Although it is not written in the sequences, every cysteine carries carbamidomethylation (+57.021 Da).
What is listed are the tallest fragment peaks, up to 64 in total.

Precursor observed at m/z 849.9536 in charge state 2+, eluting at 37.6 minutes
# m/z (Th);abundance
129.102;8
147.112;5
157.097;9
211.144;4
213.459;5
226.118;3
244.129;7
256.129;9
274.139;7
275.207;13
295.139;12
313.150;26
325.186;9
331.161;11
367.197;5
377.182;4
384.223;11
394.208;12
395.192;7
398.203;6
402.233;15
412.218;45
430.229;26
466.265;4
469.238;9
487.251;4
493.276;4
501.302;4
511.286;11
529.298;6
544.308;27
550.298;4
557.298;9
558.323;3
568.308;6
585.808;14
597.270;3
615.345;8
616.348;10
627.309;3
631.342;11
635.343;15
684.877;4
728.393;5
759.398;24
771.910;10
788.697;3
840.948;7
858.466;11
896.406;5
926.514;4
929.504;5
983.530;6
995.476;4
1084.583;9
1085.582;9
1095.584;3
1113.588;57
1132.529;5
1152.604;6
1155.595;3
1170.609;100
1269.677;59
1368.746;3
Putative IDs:
- GVSSVVGPSAVGASPGDKK - 0.99
Modifications: none; Mass error: -1.3 ppm; Matched intensity: 78%; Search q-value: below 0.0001; Source protein: DIS3-like exonuclease 2 (Dis3l2, Q8CI75); Position in protein: 18-36; Protein's organism: Mus musculus; Neutral mass: 1697.893 Da; Order not shown by the fragments: G1-V2, P8-S9, G12-A13, P15-D17
Peaks accounted for:
147.112,y1
275.207,y2
544.308,y5
631.342,y6
759.398,y8
858.466,y9
929.504,y10
1113.588,y12
557.298,y12 2+
1170.609,y13
585.808,y13 2+
1269.677,y14
635.343,y14 2+
1368.746,y15
684.877,y15 2+
728.393,y16 2+
771.910,y17 2+
157.097,b2
244.129,b3
331.161,b4
430.229,b5
529.298,b6
1155.595,b14
1095.584,y12-H2O
1152.604,y13-H2O
226.118,b3-H2O
313.150,b4-H2O
412.218,b5-H2O
511.286,b6-H2O
568.308,b7-H2O
129.102,a2
402.233,a5
501.302,a6
840.948,precursor-H2O 2+
256.129,PSA internal
274.139,VSS internal
398.203,PGDK internal

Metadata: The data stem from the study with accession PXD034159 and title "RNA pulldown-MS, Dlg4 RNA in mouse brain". The sample was sourced from Mus musculus. Protease: trypsin. Instrument of acquisition: Q Exactive HF.